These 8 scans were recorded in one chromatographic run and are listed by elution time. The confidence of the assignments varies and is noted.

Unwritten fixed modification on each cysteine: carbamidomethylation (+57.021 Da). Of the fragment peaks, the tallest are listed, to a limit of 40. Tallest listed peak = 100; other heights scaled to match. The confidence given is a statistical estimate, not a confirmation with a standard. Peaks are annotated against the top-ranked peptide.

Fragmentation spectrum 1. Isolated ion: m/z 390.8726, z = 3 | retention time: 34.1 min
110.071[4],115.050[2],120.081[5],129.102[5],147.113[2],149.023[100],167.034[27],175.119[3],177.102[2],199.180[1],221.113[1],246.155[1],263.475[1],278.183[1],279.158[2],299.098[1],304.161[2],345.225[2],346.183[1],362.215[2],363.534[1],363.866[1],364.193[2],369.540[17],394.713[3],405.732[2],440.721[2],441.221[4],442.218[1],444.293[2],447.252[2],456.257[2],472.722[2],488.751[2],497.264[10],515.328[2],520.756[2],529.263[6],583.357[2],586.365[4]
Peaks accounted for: y1 (175.12), y2 (304.16), y3 (441.22), y3^2+ (221.11), y7^2+ (472.72), y8^2+ (529.26), b5 (583.36), y7-64^2+ (440.72), y8-64^2+ (497.26), a2 (199.18), prec-64^3+ (369.54), imm H (110.07)
Interpretation: ILREAM[Oxidation]HER
Posterior probability: 90%
Next best: -
Probable co-eluting peptide: GGM[Oxidation]TSHAAVVAR (3+, m/z 391.53): b2 (115.05), y2 (246.16), y3 (345.23), y4 (444.29), y5 (515.33), y6 (586.37)

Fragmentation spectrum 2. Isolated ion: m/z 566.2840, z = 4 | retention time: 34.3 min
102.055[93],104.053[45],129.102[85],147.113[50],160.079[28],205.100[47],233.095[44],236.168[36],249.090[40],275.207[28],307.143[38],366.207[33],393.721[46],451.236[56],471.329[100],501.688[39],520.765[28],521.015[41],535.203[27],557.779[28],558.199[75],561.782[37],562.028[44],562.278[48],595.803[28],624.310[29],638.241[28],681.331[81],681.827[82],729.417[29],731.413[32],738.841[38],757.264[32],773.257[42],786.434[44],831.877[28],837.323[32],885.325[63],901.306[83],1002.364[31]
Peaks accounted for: none made
Interpretation: unidentified

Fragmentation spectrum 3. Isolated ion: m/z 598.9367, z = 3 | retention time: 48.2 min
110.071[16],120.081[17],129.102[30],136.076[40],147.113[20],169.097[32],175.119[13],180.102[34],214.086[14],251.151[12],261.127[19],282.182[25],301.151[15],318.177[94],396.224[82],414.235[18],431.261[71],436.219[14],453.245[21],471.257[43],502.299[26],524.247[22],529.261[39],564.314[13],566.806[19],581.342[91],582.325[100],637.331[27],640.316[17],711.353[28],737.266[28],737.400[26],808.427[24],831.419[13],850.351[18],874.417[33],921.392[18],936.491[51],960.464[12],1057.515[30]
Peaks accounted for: none made
Interpretation: no confident match
Several fragments fit a peptide of similar m/z: HLSGEITPEENAQLEK (3+, m/z 598.97): y1 (147.11), b2 (251.15), b5 (524.25), b6 (637.33), y7 (831.42), y8 (960.46), y9 (1057.52)

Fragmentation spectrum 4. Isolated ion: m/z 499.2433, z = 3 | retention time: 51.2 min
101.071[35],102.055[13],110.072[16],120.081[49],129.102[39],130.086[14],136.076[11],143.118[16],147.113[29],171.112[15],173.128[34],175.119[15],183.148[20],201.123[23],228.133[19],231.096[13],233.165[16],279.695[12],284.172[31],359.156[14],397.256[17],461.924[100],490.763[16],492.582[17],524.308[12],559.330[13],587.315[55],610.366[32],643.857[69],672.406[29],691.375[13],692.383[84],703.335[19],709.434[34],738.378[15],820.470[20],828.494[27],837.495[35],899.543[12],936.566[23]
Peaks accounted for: none made
Interpretation: none found
Several fragments fit a peptide of similar m/z: LSTEQVQVNVIHK (3+, m/z 498.95): y1 (147.11), b2 (201.12), y2 (284.17), y3 (397.26), y5 (610.37), y6 (709.43), y7 (837.50), y8 (936.57)

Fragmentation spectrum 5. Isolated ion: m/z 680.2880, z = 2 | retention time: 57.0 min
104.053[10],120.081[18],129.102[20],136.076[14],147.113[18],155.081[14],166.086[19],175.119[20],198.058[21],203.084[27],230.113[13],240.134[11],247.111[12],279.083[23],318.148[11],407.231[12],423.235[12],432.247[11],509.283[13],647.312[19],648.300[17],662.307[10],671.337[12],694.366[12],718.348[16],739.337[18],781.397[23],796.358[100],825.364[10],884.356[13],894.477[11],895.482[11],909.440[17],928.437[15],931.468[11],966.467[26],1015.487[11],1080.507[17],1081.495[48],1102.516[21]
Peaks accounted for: none made
Interpretation: no reliable match
Several fragments fit a peptide of similar m/z: VM[Oxidation]AVEPTDSPVLSGGAPGAHK (3+, m/z 679.34): y1 (147.11), b2 (247.11), b3 (318.15), y5 (509.28), y8 (694.37), y9 (781.40), y10 (894.48)

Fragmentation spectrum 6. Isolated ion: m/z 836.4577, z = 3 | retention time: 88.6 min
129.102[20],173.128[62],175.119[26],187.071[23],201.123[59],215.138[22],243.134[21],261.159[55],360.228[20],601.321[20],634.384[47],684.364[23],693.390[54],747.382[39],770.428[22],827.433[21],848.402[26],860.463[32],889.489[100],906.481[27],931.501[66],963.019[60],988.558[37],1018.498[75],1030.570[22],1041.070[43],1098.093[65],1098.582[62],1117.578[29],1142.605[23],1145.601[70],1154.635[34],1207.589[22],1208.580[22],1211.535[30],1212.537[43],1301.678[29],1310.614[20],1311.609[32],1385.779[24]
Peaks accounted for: none made
Interpretation: unidentified

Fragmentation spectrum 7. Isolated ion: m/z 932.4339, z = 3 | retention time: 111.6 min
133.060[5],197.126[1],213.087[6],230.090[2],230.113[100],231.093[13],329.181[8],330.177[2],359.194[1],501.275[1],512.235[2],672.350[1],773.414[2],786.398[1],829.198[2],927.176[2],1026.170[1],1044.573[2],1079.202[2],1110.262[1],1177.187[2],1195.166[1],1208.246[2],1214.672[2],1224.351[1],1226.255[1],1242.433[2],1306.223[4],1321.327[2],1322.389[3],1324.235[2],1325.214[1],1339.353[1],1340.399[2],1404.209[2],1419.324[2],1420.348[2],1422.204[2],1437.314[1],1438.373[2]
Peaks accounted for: none made
Interpretation: unidentified

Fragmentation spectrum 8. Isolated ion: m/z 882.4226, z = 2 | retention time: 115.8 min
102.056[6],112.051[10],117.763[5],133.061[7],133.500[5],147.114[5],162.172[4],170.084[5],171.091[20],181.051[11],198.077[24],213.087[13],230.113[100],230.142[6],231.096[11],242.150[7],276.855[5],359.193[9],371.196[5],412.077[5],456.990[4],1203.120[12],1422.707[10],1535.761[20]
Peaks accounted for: none made
Interpretation: not identified

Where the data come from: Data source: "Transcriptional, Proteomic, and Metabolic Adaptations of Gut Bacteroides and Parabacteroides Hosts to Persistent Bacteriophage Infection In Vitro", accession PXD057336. Pellets and lyophilized supernatants were lysed in SDS/TEAB, reduced with DTT, alkylated with IAA and trypsin-digested on S-Trap columns. 1D nanoLC-MS/MS ran on a 75 cm C18 column with a 140 min gradient on an Orbitrap Exploris 480, top-15 DDA. The digesting enzyme was trypsin. Peptides were fragmented with HCD and the spectra were recorded on Orbitrap Exploris 480.